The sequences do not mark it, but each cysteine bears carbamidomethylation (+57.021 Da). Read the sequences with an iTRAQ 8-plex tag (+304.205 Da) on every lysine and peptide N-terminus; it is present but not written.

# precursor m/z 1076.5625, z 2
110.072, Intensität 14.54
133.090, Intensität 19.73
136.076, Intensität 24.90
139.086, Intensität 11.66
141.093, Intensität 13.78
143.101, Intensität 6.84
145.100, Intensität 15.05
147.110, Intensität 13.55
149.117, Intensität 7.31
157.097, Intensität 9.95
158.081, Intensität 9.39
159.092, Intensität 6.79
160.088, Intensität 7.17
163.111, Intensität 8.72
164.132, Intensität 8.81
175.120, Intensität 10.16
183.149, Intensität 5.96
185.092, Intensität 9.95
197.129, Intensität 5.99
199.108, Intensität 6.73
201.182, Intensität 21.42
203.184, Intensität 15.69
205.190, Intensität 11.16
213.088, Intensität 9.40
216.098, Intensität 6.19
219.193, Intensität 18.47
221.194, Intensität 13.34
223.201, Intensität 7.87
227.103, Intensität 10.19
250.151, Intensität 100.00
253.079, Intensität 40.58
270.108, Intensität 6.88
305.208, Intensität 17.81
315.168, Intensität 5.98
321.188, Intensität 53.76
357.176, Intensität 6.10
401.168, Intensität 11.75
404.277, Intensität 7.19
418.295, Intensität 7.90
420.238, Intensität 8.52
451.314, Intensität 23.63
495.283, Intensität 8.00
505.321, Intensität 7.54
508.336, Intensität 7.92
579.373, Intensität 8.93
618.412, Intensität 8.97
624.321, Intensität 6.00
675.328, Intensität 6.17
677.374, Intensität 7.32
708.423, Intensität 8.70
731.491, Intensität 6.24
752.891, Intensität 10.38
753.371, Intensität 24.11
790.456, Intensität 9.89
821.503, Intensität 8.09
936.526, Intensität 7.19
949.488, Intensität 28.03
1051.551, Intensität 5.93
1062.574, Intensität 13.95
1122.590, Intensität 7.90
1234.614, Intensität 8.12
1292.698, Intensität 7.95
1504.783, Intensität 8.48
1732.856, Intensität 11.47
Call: VPM(+15.99)PDGLADDIEAGK
Match confidence: 0.75
Could also be: VP(+15.99)MPDGLADDIEAGK, probability 0.15
Measured neutral mass: 2151.110 Da
Labelled peaks for the first candidate:
b1	404.277
y1	451.314
y2	508.336
y3	579.373
y4	708.423
y12++	752.891
y5	821.503
y6	936.526
y7	1051.551
y8	1122.590
y10	1292.698
y12	1504.783

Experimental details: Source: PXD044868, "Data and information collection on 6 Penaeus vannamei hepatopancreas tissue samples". Taxonomy: Penaeus vannamei. Recorded for this sample: material: hepatopancreas; treatment: white spot syndrome virus infection; time: 12 h post infection. Enzymatic digestion was performed using trypsin. Analysis was carried out on Q Exactive HF.